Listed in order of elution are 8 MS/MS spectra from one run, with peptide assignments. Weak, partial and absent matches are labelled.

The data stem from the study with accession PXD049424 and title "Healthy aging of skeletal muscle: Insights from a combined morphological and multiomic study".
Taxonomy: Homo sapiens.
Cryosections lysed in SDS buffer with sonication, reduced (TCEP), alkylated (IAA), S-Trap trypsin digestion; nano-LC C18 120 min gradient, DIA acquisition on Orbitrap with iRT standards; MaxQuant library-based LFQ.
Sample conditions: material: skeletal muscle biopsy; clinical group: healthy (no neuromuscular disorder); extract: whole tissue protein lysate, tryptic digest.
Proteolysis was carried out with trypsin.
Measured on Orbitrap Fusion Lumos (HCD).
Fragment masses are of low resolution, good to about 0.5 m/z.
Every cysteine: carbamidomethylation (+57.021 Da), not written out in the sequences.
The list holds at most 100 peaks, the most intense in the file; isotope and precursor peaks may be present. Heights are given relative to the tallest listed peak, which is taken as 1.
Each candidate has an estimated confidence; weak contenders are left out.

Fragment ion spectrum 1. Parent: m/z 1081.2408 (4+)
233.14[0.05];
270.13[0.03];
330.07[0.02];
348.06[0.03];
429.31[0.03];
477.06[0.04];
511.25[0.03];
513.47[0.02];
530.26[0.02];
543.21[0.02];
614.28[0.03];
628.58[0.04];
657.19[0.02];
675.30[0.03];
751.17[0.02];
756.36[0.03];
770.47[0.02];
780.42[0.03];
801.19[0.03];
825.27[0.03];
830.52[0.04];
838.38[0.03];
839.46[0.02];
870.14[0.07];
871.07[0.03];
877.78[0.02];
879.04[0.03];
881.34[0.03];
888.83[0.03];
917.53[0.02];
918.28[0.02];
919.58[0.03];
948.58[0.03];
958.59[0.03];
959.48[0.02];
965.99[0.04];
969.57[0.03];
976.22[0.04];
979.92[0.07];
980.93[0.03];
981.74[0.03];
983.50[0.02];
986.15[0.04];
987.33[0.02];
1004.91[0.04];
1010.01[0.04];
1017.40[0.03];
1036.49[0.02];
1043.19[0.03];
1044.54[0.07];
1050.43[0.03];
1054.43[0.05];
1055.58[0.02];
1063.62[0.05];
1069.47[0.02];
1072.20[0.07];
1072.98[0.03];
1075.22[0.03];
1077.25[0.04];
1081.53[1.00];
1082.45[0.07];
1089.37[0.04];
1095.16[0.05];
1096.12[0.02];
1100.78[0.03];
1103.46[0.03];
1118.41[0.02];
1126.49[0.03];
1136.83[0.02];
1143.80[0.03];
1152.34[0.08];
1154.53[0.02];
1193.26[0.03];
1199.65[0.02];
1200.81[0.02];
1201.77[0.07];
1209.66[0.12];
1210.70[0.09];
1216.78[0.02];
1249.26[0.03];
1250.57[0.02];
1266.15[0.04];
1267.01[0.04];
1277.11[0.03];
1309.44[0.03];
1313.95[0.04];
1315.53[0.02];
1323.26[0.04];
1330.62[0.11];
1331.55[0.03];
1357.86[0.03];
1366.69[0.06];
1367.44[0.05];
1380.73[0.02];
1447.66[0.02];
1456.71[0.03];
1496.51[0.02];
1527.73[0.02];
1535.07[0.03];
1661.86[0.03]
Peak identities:
b_3-H2O	270.13
y_4	477.06
b_6-H2O	543.21
y_5	614.28
y_6	751.17
y_7	838.38
y_16²⁺	879.04
b_9	917.53
y_18²⁺	979.92
b_19²⁺	1010.01
y_19²⁺	1044.54
y_9	1054.43
y_9 iso1	1055.58
y_20²⁺	1095.16
y_30³⁺	1103.46
y_21²⁺	1152.34
b_12-NH3	1199.65
y_22²⁺	1209.66
y_23²⁺	1266.15
b_13	1330.62
b_13 iso1	1331.55
y_26²⁺	1447.66
y_13	1456.71
y_27²⁺	1496.51
y_14	1527.73
ID: SSISSVLKDPDSNPYSLLDNTESDQTADTDASESHHSTNR isolated at M+1
Probability correct: 85%
Could also be: another sequence or form, probability 15%
Theoretical neutral mass: 4319.9174 Da
Cleavages seen: 18 of 39

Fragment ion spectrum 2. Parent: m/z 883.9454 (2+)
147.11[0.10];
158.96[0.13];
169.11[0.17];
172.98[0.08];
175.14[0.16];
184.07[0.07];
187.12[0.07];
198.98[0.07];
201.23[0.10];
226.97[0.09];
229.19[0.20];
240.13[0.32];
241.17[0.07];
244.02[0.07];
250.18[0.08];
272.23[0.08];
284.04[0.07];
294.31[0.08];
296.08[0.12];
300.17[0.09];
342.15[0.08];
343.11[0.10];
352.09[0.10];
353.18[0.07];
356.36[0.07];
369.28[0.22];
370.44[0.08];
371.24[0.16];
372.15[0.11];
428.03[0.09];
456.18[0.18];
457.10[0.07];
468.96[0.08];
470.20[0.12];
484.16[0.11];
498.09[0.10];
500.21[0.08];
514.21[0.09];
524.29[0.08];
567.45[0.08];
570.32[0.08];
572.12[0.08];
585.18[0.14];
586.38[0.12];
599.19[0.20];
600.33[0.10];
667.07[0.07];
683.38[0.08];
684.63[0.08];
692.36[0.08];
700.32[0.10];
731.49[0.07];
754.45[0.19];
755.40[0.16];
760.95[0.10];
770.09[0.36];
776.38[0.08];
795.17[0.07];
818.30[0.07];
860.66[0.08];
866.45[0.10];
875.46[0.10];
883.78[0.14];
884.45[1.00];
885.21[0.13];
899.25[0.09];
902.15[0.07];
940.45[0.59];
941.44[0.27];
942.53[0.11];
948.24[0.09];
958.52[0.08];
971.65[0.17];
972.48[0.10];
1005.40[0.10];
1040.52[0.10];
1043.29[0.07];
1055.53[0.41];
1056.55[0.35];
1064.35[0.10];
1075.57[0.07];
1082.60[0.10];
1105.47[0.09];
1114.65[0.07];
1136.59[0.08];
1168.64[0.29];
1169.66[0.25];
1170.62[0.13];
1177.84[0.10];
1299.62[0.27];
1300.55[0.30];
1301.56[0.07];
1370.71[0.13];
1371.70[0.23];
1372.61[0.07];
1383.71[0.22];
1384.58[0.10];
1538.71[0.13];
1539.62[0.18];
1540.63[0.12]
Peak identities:
y_1	175.14
a_2	201.23
b_2	229.19
y_2	272.23
y_3	369.28
y_3 iso1	370.44
y_4	456.18
y_4 iso1	457.10
b_6	599.19
b_6 iso1	600.33
y_7	754.45
y_15²⁺	770.09
b_9-H2O or y_8-NH3	866.45
y_9	940.45
y_9 iso1	941.44
y_10	1055.53
y_11	1168.64
y_11 iso1	1169.66
y_12	1299.62
y_13	1370.71
y_15	1538.71
ID: VEPAAMLN[+0.9840]GEGLQSPPR
Probability correct: 65%
Could also be: VEPAAMLNGEGLQ[+0.9840]SPPR, probability 35%

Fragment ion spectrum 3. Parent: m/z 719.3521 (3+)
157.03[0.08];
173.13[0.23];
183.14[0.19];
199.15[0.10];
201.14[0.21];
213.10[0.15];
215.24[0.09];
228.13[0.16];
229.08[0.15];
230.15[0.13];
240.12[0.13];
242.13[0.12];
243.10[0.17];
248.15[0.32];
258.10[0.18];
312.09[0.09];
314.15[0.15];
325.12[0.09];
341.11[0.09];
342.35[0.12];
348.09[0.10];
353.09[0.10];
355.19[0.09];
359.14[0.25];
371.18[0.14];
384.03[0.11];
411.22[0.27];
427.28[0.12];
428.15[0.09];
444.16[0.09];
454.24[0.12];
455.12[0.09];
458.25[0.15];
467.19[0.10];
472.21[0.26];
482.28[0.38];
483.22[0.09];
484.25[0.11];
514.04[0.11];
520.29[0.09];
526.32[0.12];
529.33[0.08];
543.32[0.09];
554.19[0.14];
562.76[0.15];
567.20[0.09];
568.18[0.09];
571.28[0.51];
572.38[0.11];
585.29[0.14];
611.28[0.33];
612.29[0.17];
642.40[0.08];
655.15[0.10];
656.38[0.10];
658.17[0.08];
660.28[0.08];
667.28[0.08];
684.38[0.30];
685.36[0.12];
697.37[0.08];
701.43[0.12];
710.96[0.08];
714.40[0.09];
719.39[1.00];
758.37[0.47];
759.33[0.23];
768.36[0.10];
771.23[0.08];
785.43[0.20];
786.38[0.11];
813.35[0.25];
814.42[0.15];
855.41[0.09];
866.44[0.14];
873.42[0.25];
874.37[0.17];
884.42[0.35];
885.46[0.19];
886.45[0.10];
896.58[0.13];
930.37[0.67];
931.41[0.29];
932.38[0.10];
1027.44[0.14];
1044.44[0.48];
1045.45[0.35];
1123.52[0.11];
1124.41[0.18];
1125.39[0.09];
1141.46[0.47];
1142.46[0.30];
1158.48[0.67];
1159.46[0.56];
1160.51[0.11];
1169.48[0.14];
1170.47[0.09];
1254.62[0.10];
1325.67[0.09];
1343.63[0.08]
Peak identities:
a_2	173.13
b_2-H2O	183.14
b_2	201.14
y_2	248.15
y_3	411.22
b_4	458.25
y_4	482.28
y_4 iso1	483.22
a_5	543.32
b_5	571.28
b_5 iso1	572.38
y_5	611.28
y_5 iso1	612.29
b_12²⁺	642.40
b_6	684.38
b_6 iso1	685.36
y_6	758.37
y_6 iso1	759.33
a_7	785.43
b_7	813.35
b_7 iso1	814.42
y_7-H2O	855.41
b_8-H2O	866.44
y_7	873.42
y_7 iso1	874.37
b_8	884.42
b_8 iso1	885.46
y_8	930.37
y_8 iso1	931.41
y_12	1343.63
ID: VTEQLIEAINN[+0.9840]GDFEAYTK
Probability correct: 75%
Could also be: VTEQLIEAIN[+0.9840]NGDFEAYTK, probability 20%

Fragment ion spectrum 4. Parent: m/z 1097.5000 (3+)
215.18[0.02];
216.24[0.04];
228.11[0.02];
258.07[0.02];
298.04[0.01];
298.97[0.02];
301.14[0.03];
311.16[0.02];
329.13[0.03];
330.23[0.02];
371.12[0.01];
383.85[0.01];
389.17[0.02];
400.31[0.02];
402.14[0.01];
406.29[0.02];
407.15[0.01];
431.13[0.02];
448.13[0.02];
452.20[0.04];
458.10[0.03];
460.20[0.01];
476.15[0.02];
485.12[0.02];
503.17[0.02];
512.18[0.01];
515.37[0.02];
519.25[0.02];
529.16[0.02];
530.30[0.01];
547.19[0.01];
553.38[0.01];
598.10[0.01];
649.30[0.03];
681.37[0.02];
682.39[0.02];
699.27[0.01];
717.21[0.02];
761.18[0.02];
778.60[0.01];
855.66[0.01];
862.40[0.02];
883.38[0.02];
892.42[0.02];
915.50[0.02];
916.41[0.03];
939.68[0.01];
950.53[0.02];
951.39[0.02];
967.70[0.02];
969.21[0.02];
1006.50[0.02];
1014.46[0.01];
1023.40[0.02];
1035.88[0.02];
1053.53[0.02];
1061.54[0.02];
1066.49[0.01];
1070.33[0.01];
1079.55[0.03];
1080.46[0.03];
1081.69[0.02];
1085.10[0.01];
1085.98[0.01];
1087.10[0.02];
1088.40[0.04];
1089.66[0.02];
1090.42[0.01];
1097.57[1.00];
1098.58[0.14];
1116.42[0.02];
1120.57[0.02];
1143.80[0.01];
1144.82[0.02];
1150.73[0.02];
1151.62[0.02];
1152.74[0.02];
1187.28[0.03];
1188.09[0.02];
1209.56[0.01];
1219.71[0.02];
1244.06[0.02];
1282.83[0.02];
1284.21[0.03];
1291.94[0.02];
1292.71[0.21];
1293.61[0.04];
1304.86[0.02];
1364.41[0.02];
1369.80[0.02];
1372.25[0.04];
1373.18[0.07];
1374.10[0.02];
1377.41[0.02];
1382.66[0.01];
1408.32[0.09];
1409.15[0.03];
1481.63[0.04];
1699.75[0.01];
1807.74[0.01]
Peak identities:
b_3	216.24
y_2-NH3	258.07
a_4	301.14
b_4-H2O	311.16
b_4	329.13
y_3-NH3	389.17
y_3	406.29
b_5-H2O	458.10
b_5	476.15
a_6	519.25
b_6-H2O	529.16
b_6	547.19
y_6	649.30
y_22³⁺	862.40
y_23³⁺	915.50
y_9	1006.50
y_17²⁺	1023.40
b_18²⁺	1035.88
a_11	1089.66
y_21²⁺	1244.06
y_22²⁺	1292.71
y_24²⁺	1408.32
y_25²⁺	1481.63
y_14	1699.75
ID: TGGLFACPLSLEETDCYRVDIDQ[+0.9840]GADMQK
Probability correct: 65%
Could also be: TGGLFACPLSLEETDCYRVDIDQGADMQK isolated at M+1, probability 10%; TGGLFACPLSLEETDCYRVDIDQGADMQ[+0.9840]K, probability 5%; another sequence or form, probability 20%

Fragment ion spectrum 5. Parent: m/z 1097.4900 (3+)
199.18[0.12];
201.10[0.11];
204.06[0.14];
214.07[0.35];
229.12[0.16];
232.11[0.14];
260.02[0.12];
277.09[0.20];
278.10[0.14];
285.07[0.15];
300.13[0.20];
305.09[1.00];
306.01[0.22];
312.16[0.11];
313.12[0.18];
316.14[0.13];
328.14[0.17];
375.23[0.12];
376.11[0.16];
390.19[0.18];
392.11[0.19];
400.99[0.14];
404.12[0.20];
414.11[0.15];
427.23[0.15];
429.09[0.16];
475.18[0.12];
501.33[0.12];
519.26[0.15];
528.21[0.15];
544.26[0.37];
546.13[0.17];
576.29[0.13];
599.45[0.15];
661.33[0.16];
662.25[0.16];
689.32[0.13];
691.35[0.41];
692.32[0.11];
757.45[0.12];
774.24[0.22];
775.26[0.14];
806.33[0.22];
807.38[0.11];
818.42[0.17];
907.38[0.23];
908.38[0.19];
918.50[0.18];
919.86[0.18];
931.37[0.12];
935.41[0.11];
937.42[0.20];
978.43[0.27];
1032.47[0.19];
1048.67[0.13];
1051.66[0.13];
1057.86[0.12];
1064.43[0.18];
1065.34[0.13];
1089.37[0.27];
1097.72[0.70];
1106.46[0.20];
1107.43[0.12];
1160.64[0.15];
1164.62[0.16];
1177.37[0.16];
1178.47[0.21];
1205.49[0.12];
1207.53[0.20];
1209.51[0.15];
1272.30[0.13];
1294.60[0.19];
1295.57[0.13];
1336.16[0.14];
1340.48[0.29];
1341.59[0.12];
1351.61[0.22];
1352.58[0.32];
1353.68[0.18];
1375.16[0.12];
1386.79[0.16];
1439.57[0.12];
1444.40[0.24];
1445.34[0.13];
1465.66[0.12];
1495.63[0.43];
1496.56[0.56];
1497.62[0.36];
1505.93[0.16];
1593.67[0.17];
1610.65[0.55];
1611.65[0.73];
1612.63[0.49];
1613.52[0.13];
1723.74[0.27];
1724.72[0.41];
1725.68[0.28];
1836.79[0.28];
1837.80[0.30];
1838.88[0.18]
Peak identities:
y_3²⁺	204.06
a_3	277.09
y_2	278.10
b_3	305.09
a_4	376.11
y_3-NH3	390.19
b_4	404.12
b_5	519.26
y_4	544.26
y_5	691.35
y_5 iso1	692.32
y_6	806.33
y_6 iso1	807.38
y_7	907.38
b_9-H2O	931.37
y_8	978.43
b_10	1064.43
b_10 iso1	1065.34
y_9	1106.46
y_9 iso1	1107.43
b_11	1177.37
y_10	1207.53
y_11	1294.60
y_11 iso1	1295.57
b_12	1340.48
b_12 iso1	1341.59
y_12	1351.61
y_14	1495.63
y_15	1610.65
y_16	1723.74
y_17	1836.79
y_17 iso1	1837.80
ID: SGCVDTEEADIYLLIDGSGSTQATDFHEMK isolated at M+1
Probability correct: 65%
Could also be: SGCVDTEEADIYLLIDGSGSTQ[+0.9840]ATDFHEMK, probability 15%; another sequence or form, probability 20%

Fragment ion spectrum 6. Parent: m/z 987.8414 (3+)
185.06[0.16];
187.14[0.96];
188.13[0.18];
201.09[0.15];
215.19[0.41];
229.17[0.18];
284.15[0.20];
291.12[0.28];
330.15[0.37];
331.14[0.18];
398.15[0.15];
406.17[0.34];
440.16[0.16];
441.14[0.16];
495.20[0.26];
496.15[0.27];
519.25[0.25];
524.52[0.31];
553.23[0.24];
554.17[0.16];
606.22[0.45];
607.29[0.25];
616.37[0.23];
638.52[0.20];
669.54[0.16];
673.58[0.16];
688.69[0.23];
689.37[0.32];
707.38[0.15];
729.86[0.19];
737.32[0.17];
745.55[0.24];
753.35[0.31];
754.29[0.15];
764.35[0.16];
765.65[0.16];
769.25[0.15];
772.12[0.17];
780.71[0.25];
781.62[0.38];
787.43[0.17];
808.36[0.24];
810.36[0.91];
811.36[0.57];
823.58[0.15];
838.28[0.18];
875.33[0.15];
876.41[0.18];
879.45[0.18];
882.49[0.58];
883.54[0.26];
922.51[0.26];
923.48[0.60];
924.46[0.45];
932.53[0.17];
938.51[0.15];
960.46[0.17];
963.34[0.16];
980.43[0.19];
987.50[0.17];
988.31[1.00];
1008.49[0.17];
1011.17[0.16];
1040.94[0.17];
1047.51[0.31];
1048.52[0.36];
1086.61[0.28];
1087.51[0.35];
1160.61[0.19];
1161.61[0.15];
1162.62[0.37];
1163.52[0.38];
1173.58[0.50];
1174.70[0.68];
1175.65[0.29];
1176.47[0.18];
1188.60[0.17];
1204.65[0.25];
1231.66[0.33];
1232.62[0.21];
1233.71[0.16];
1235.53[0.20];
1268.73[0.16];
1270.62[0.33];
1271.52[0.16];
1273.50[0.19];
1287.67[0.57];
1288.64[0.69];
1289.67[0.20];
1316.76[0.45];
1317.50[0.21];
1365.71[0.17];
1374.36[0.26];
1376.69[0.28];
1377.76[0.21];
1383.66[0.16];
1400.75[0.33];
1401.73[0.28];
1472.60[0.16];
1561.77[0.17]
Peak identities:
a_2	187.14
b_2	215.19
y_3	291.12
b_3	330.15
y_4	406.17
y_5	519.25
y_6	606.22
b_15²⁺	745.55
y_7	753.35
y_7 iso1	754.29
b_16-H2O²⁺	772.12
y_8	810.36
y_8 iso1	811.36
y_17²⁺	879.45
b_8	882.49
b_8 iso1	883.54
y_9	923.48
y_9 iso1	924.46
b_19²⁺	938.51
y_19²⁺	963.34
b_20-H2O²⁺	1011.17
y_10	1086.61
y_11	1173.58
b_12	1204.65
y_12	1288.64
y_12 iso1	1289.67
y_26²⁺	1316.76
y_27²⁺	1374.36
b_14	1376.69
b_14 iso1	1377.76
y_13-H2O	1383.66
y_13	1401.73
ID: TLDPADRLPGPAGDLALN[+0.9840]SYLGFSIDSGK
Probability correct: 55%
Could also be: TLDPADRLPGPAGDLALNSYLGFSIDSGK isolated at M+1, probability 20%; another sequence or form, probability 25%

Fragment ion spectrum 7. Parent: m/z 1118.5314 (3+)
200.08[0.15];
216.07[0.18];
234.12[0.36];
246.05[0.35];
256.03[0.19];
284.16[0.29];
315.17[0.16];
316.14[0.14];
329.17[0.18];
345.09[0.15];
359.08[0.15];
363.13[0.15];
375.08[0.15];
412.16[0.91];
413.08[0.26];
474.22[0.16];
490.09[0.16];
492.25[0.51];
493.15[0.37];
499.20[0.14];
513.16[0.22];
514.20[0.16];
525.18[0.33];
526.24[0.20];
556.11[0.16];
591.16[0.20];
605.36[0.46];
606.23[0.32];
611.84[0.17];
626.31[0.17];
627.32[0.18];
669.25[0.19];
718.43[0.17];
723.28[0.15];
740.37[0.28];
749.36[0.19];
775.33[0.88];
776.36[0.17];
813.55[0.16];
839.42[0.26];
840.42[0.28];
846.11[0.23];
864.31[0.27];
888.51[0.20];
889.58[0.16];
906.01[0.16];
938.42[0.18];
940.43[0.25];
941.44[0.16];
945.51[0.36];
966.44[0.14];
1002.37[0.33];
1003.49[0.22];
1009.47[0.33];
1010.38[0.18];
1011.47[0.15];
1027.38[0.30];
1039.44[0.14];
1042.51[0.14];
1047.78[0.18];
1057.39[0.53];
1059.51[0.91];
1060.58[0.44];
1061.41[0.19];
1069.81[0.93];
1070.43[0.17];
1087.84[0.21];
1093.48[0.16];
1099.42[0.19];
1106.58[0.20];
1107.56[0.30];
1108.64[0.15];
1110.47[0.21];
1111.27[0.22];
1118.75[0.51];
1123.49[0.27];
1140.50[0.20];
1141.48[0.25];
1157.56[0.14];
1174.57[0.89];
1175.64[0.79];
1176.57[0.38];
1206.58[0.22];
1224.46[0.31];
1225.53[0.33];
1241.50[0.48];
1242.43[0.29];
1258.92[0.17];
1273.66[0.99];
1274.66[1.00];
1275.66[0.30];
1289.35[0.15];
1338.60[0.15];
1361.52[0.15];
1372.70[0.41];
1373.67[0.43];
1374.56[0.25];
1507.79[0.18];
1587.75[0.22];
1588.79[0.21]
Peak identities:
y_2-H2O	216.07
y_2	234.12
b_2	246.05
y_3	363.13
b_3	375.08
y_4-H2O	474.22
b_4	490.09
y_4	492.25
b_5	591.16
y_5	605.36
y_6	718.43
b_7	749.36
y_7	775.33
y_7 iso1	776.36
b_8	864.31
y_8	888.51
y_9	945.51
y_10	1002.37
y_10 iso1	1003.49
b_9	1027.38
y_11-NH3	1042.51
y_20²⁺	1057.39
y_11	1059.51
y_11 iso1	1060.58
y_21²⁺	1107.56
b_10	1140.50
y_12-NH3	1157.56
y_12	1174.57
y_12 iso1	1175.64
b_11-NH3 or b_23-H2O²⁺	1224.46
b_11	1241.50
b_11 iso1	1242.43
y_13	1273.66
y_13 iso1	1274.66
b_12	1338.60
y_14	1372.70
y_16	1587.75
y_16 iso1	1588.79
ID: MNEDTGTDYITPWQ[+0.9840]LSQVVDGGGIGIIEESK
Probability correct: 45%
Could also be: MNEDTGTDYITPWQLSQ[+0.9840]VVDGGGIGIIEESK, probability 35%; another sequence or form, probability 20%

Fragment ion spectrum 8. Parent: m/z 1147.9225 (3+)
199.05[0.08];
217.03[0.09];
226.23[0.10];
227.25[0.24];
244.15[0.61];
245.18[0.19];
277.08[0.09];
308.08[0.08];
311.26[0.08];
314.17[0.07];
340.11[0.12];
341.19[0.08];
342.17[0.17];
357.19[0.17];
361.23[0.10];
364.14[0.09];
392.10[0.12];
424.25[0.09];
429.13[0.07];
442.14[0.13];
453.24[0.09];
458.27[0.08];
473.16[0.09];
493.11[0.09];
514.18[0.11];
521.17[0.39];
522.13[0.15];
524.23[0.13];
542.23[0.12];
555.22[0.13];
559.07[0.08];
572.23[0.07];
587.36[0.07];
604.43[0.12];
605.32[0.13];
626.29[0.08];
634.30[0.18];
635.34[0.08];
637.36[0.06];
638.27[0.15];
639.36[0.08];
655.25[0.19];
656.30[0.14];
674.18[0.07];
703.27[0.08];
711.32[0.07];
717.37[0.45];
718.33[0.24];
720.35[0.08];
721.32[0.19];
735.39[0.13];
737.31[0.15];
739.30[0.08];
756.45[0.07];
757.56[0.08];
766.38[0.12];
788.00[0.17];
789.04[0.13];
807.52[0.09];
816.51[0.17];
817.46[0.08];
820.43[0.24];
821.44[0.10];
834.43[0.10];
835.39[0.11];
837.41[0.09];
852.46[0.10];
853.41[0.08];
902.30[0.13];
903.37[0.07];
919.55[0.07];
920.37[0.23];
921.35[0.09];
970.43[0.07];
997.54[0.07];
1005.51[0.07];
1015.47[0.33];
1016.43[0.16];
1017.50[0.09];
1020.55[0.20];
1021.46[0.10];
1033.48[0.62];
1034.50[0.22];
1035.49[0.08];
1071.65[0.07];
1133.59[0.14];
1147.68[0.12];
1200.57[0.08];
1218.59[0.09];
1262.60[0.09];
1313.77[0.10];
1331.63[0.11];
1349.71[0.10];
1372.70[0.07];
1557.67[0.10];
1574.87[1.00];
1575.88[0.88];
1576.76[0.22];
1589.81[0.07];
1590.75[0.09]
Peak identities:
y_2	244.15
y_3	357.19
y_4	458.27
y_5-H2O	587.36
y_5	605.32
b_6-NH3	703.27
b_6	720.35
y_13²⁺	739.30
y_14²⁺	788.00
y_7	820.43
y_7 iso1	821.44
y_15²⁺	837.41
y_8	919.55
b_8	920.37
b_8 iso1	921.35
a_9	1005.51
b_9-H2O	1015.47
y_9	1020.55
y_9 iso1	1021.46
b_9	1033.48
b_9 iso1	1034.50
y_10	1133.59
y_14	1574.87
y_14 iso1	1575.88
ID: YSQPEDSLIPFFEITVPESQLTVSQFTLPK isolated at M+1
Probability correct: 85%
Could also be: another sequence or form, probability 15%
Theoretical neutral mass: 3439.7439 Da
Cleavages seen: 14 of 29